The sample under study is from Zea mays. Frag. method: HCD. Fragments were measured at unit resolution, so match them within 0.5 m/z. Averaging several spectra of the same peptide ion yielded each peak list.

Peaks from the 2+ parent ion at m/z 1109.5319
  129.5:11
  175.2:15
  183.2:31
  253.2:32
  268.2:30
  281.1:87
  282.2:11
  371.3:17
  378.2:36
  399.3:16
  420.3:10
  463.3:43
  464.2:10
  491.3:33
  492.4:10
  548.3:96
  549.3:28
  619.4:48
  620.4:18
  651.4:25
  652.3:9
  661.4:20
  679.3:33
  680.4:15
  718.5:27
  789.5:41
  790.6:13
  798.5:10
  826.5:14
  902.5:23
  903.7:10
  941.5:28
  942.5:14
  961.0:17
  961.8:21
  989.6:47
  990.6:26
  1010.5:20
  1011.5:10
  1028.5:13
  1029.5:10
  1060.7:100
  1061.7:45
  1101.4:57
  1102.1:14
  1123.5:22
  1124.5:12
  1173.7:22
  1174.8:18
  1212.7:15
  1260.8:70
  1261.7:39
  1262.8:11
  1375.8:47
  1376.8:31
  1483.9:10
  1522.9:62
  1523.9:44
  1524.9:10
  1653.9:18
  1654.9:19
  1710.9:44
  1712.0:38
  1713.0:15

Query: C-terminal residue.
R, that is, arginine.

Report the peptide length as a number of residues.
The peptide is 20 residues long.

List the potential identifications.
C(cam)HPLGMFDSIASLAVAQNMR
Certainty: 99%
Alternative assignments: none found

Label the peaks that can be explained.
175.2 = y1 | 420.3 = y3 | 548.3 = y4 | 549.3 = y4 M+1 | 619.4 = y5 | 620.4 = y5 M+1 | 718.5 = y6 | 789.5 = y7 | 790.6 = y7 M+1 | 826.5 = b7-17 | 902.5 = y8 | 903.7 = y8 M+1 | 941.5 = b8-17 | 942.5 = b8-17 M+1 | 961.0 = y18^2 | 989.6 = y9 | 990.6 = y9 M+1 | 1028.5 = b9-17 | 1029.5 = b9-17 M+1 | 1060.7 = y10 | 1061.7 = y10 M+1 | 1173.7 = y11 | 1174.8 = y11 M+1 | 1260.8 = y12 | 1261.7 = y12 M+1 | 1375.8 = y13 | 1376.8 = y13 M+1 | 1522.9 = y14 | 1523.9 = y14 M+1 | 1653.9 = y15 | 1654.9 = y15 M+1 | 1710.9 = y16 | 1712.0 = y16 M+1